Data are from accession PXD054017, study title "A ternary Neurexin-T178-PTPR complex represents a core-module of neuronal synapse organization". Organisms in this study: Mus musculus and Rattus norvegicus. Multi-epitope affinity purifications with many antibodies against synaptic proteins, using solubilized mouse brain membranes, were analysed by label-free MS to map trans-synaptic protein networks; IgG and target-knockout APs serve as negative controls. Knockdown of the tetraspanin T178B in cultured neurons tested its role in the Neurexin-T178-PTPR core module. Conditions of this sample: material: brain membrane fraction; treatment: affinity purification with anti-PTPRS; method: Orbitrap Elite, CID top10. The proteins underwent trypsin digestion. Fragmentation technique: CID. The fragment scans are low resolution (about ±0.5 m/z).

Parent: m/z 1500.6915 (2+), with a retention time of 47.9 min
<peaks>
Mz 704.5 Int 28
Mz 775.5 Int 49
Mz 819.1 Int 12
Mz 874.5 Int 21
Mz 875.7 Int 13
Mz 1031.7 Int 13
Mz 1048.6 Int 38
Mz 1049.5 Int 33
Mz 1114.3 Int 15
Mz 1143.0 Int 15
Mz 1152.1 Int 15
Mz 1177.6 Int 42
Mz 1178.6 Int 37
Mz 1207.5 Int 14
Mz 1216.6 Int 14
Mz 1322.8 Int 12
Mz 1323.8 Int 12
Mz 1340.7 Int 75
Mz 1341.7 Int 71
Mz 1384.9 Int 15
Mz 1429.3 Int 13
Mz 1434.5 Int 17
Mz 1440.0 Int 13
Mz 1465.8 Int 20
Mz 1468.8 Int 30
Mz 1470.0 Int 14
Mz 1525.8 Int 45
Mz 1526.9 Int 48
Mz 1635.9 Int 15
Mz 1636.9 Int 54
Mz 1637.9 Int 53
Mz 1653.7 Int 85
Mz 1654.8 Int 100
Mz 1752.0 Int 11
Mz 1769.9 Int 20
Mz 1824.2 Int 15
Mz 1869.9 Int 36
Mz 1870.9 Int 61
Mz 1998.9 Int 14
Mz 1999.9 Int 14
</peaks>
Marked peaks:
y7: 704.5
y8: 775.5
y9: 874.5
y10: 1048.6
y11: 1177.6
y12: 1340.7
y13: 1468.8
y14: 1525.8
y15: 1653.7
y17: 1869.9
y18: 1998.9
y12-H2O: 1322.8
y15-H2O: 1635.9
y15-NH3: 1636.9
y9 iso1: 875.7
y11 iso1: 1178.6
y12-H2O iso1: 1323.8
y12 iso1: 1341.7
y13 iso1: 1470.0
y14 iso1: 1526.9
y15-NH3 iso1: 1637.9
y15 iso1: 1654.8
y18 iso1: 1999.9
Possible sequences:
1) SGALQIESSEETDQGKYEC(+71.04)VATNSAGVR - 40%
Measured neutral mass: 2999.368 Da